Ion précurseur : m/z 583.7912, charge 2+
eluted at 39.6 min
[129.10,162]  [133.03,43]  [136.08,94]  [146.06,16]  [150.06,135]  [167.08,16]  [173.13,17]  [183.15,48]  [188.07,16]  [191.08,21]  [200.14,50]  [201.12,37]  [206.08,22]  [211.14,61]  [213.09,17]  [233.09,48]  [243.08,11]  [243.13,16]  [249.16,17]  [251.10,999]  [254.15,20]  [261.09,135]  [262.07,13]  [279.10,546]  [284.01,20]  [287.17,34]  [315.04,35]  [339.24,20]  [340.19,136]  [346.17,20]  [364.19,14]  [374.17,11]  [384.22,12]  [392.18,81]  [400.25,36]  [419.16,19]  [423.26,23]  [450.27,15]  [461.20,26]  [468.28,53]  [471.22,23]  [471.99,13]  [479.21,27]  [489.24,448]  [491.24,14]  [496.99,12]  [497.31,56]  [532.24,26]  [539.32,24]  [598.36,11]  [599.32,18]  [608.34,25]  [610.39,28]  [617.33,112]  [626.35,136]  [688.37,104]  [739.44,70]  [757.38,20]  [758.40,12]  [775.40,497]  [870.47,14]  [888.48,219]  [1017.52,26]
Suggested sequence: DYISAKPLEM
How sure: 0.99
Chemical formula: C52H83N11O17S
Calculated monoisotopic mass: 1165.5689 Da
Matched intensity: 81%
Source protein: StAR-related lipid transfer protein 7, mitochondrial (STARD7, Q9NQZ5)
Protein positions: 334-343
Taxon: Homo sapiens
Measured neutral mass: 1165.568 Da
Fragment matches:
* 251.10 = a2
* 279.10 = b2
* 775.40 = b7
* 489.24 = y4
* 888.48 = b8
* 340.19 = PLE internal
* 150.06 = y1
* 261.09 = b2-H2O
* 617.33 = y5
* 688.37 = y6
* 136.08 = Imm-Y
* 392.18 = b3
* 211.14 = PL internal
* 468.28 = KPLE internal
* 200.14 = AK internal
* 183.15 = PL-CO internal
* 201.12 = IS internal
* 400.25 = ISAK internal
* 287.17 = SAK internal
* 479.21 = b4
* 461.20 = b4-H2O
* 1017.52 = b9
* 532.24 = b5-H2O
* 471.22 = y4-H2O
* 757.38 = b7-H2O
* 339.24 = KPL internal
* 599.32 = y5-H2O
* 173.13 = IS-CO internal
* 243.13 = LE internal
* 870.47 = b8-H2O
* 364.19 = a3
* 384.22 = SAKP internal
* 374.17 = b3-H2O

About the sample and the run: organism=Homo sapiens. Fragmentation was carried out by HCD.